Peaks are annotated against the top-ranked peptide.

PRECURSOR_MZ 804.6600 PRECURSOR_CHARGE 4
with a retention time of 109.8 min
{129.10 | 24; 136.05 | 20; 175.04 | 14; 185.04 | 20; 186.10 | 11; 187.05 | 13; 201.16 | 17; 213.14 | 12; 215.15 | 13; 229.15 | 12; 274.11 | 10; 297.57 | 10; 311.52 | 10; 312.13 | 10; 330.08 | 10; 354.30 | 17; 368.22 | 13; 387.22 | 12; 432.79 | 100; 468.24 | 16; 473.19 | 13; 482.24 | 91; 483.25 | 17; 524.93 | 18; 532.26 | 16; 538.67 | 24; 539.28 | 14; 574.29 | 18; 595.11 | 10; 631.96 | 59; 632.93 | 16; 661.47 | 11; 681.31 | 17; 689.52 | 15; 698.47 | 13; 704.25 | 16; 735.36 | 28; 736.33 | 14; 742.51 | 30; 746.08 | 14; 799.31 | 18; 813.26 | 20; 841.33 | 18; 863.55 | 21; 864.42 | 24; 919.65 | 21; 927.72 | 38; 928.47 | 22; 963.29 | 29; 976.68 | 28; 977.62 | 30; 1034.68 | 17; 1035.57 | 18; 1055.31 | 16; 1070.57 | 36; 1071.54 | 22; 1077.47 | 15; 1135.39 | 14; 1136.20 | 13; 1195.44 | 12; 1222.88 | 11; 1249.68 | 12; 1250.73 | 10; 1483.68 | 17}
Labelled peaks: 175.04 y1, 274.11 y2, 187.05 y3++, 704.25 y6, 841.33 y7, 1135.39 y9, 1249.68 y10, 1483.68 y12, 742.51 y12++, 863.55 y14++, 927.72 y15++, 977.62 y16++, 1070.57 y18++, 311.52 b6++, 735.36 b7, 368.22 b7++, 864.42 b8, 432.79 b8++, 963.29 b9, 482.24 b9++, 538.67 b10++, 574.29 b11++, 631.96 b12++, 681.31 b13++, 746.08 b14++, 736.33 b7 iso1, 1250.73 y10 iso1
Sequence: SGLRHAIEVLADVEEISFNFFHSEDVVR (99%)
Chemical formula: C144H219N39O45
Mass error: +1.9 ppm
Explained intensity: 55%
Bonds covered: 17 of 27
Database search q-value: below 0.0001
Observed mass: 3214.611 Da

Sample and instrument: The sample was digested using trypsin. Mass spectrometer: Orbitrap Fusion. Fragmentation method: HCD. The fragment scans are low resolution (about ±0.5 m/z).